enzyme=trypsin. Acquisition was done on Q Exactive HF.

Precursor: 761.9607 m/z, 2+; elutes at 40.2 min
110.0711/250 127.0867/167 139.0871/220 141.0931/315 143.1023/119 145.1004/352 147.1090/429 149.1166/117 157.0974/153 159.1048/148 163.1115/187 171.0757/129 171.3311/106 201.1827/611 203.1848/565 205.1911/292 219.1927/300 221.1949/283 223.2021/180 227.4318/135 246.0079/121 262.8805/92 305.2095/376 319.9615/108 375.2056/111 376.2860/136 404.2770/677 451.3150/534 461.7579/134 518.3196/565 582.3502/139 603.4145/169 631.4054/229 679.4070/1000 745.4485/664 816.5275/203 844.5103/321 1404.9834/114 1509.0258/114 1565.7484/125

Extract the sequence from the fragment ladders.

A neutral mass of 1521.907 Da follows from the precursor at m/z 761.9607 with charge 2+.

Starting from water plus a proton (19.018), the y series reads from the C-terminus:
y1 451.3150: +432.2972 = K(+304.21)
y2 582.3502: +131.0352 = M
y3 679.4070: +97.0568 = P
Remaining mass between the last y ion and MH+: 843.51 = a stretch of undetermined residues

b ions in order from the N-terminus, measured from a proton (1.007):
b1 404.2770: +403.2697 = V with the terminal +304.21
b2 518.3196: +114.0426 = N
b3 631.4054: +113.0858 = L/I
b4 745.4485: +114.0431 = N
b5 844.5103: +99.0618 = V
The whole peptide (MH+ - H2O) lies 660.39 above the last b ion, matching a stretch of undetermined residues

(itraq8)-VNINVPMK(itraq8) is the matched peptide, and its calculated mass is 1521.916 Da. These steps cannot tell L from I.

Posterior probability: 0.99
Interpreted peaks: 305.21 is cleaved tag | 376.29 is a1+ | 404.28 is b1+ | 451.32 is y1+ | 518.32 is b2+ | 582.35 is y2+ | 603.41 is a3+ | 631.41 is b3+ | 679.41 is y3+ | 745.45 is b4+ | 844.51 is b5+